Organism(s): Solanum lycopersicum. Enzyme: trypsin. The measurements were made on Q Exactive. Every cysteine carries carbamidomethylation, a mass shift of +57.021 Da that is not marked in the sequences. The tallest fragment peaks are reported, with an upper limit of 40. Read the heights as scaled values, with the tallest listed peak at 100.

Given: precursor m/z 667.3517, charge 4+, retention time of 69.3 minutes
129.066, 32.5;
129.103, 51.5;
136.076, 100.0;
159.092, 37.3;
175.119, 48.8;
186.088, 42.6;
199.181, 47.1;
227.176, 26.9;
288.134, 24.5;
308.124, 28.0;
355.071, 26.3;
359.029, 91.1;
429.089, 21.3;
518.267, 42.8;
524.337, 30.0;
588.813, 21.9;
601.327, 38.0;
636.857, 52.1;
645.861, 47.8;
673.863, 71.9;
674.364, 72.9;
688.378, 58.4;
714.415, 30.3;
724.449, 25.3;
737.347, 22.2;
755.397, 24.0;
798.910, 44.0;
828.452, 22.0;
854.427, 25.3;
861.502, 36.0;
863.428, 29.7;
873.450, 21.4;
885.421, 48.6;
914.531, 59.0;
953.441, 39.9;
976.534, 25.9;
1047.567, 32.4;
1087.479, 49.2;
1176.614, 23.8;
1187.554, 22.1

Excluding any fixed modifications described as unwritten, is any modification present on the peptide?
Negative.

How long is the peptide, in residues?
It contains 23 residues.

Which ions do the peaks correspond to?
175.119 y1 +R | 524.337 y4 +HLV | 724.449 y6 +TV | 861.502 y7 +H | 976.534 y8 +D | 1047.567 y9 +A | 1176.614 y10 +E | 588.813 y10^2 | 673.863 y12^2 +GL | 755.397 y13^2 +Y | 798.910 y14^2 +S | 863.428 y15^2 +E | 227.176 b2 +IL | 828.452 b7 | 854.427 y15-H2O^2 | 199.181 a2 | 308.124 internal SYG | 136.076 Imm-Y | 674.364 y12^2+i

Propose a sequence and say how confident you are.
ILKDEQTLESYGLEADHTVHLVR
Assignment confidence: 0.99

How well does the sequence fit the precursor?
Expected m/z 667.3501; deviation +2.5 ppm.